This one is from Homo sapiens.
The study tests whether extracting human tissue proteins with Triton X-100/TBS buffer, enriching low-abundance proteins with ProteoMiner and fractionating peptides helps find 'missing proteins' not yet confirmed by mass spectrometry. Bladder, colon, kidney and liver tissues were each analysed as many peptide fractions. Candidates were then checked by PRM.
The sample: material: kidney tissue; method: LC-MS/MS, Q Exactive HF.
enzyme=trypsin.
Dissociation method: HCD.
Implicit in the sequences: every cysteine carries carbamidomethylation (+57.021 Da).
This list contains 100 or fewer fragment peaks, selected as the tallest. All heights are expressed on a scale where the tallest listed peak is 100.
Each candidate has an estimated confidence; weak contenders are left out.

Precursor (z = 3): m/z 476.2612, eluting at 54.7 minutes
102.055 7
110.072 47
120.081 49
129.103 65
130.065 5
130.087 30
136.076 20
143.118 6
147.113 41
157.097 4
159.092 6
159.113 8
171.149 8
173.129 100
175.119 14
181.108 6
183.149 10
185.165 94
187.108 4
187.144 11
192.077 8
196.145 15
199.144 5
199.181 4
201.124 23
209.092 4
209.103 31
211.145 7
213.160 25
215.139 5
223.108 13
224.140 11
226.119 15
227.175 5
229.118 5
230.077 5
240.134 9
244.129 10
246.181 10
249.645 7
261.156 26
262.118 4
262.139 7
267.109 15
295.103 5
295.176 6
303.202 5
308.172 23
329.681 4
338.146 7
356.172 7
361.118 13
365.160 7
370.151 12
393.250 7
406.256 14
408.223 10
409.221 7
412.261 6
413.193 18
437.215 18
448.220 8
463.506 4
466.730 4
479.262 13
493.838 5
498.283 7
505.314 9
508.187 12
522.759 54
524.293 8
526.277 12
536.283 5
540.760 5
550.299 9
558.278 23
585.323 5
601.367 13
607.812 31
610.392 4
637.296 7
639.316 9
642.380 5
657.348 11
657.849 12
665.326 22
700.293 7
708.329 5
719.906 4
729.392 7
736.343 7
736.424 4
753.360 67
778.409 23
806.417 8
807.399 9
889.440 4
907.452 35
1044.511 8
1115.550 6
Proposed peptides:
- LVVAHELGEAFNK - almost certain, 99%
Elemental formula: C65H103N17O19
Calculated mass: 1425.7616 Da
Source protein: Tetratricopeptide repeat protein 28 (TTC28, Q96AY4)
Order not shown by the fragments: G8-E9
Annotated peaks: 102.055 is immonium E, 110.072 is immonium H, 120.081 is immonium F, 129.103 is y(1)-H2O+, 130.087 is y(1)-NH3+, 147.113 is y(1)+, 185.165 is a(2)+, 213.160 is b(2)+, 240.134 is y(4)++, 244.129 is y(2)-NH3+, 261.156 is y(2)+, 308.172 is int VAH, 338.146 is int AHE, 408.223 is y(3)+, 437.215 is int VAHE, 479.262 is y(4)+, 522.759 is y(9)++, 558.278 is y(10)++, 607.812 is y(11)++, 657.348 is y(12)++, 657.849 is y(12)++ 13C, 665.326 is y(6)+, 778.409 is y(7)+, 889.440 is y(8)-H2O+, 907.452 is y(8)+, 1044.511 is y(9)+, 1115.550 is y(10)+